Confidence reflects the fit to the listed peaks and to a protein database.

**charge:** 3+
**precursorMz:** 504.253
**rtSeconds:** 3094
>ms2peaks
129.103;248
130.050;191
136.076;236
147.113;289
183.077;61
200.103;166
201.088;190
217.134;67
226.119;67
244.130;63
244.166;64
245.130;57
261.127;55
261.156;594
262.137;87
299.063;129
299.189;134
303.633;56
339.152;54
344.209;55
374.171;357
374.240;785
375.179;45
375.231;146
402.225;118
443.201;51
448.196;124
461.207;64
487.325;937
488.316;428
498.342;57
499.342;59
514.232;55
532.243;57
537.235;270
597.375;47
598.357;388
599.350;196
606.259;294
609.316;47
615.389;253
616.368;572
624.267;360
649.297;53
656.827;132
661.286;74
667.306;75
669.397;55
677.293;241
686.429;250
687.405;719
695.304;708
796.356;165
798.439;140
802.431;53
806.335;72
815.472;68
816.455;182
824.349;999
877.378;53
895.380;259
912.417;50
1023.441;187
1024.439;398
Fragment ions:
y1 +K	147.113
y2 +N	261.156
y3 +L	374.240
y4 +L	487.325
y4²⁺	244.166
y5 +Q(deam)	616.368
y6 +A	687.405
y6²⁺	344.209
y7 +E	816.455
b2 +YP	261.127
b4 +FE	537.235
b5 +S	624.267
b6 +A	695.304
b7 +E	824.349
b8 +A	895.380
b9 +Q(deam)	1024.439
y1-H2O	129.103
y2-NH3	244.130
y7-H2O	798.439
b5-H2O	606.259
b6-H2O	677.293
b7-H2O	806.335
b8-H2O	877.378
a6	667.306
a7	796.356
internal AE-H2O	183.077
internal AE	201.088
internal PF-CO	217.134
internal PF	245.130
internal PFE	374.171
internal PFES	461.207
internal PFESA	532.243
internal PFESAE	661.286
Y immonium	136.076
Sequences that fit:
* YPFESAEAQ(deam)LLNK, 0.50
* PYFESAEAQ(deam)LLNK, 0.45
The peaks leave doubt about the order of one residue pair.

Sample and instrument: Organism(s): Homo sapiens. For digestion, trypsin was used. Acquired with HCD fragmentation.